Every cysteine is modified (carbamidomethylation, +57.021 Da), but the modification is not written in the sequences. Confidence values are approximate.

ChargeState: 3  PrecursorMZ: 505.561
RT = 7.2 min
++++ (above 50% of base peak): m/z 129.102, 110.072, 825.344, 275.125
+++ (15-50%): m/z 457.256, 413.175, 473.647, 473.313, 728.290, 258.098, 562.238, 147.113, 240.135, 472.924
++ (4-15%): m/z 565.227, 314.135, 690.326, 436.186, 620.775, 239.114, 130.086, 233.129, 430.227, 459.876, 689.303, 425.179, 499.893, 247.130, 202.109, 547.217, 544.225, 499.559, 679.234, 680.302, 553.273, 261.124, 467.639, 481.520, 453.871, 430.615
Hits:
#1 HHTGEKPYECEK (very strong, 99%)
Elemental formula: C64H95N19O22S; Calculated mass: 1513.6620 Da; Explained intensity: 72%; Bonds covered: 8 of 11; Stretches of unproven order: T3-E5, C10-E11
Peak annotations: 147.113 [y1], 436.186 [y3], 565.227 [y4], 728.290 [y5], 825.344 [y6], 413.175 [y6²⁺], 620.775 [y10²⁺], 689.303 [y11²⁺], 459.876 [y11³⁺], 275.125 [b2], 562.238 [b5], 690.326 [b6], 129.102 [y1-H2O], 130.086 [y1-NH3], 547.217 [y4-H2O], 680.302 [y11-H2O²⁺], 544.225 [b5-H2O], 247.130 [a2], 499.559 [precursor-H2O³⁺], 233.129 [internal PY-CO], 239.114 [internal HT], 261.124 [internal PY], 425.179 [internal HTGE], 679.234 [internal PYECE], 110.072 [immonium H], 499.893 [precursor-H2O³⁺ isotope]

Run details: This one is from Homo sapiens. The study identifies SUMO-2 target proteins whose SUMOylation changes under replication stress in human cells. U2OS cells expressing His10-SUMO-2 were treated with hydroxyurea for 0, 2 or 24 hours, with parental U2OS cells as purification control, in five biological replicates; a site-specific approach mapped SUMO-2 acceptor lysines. The sample: strain: U2OS; treatment: hydroxyurea; time: 24 h; extract: His10-SUMO-2 conjugate purification (denaturing). Cleavage enzyme: trypsin. MS/MS fragmentation: HCD.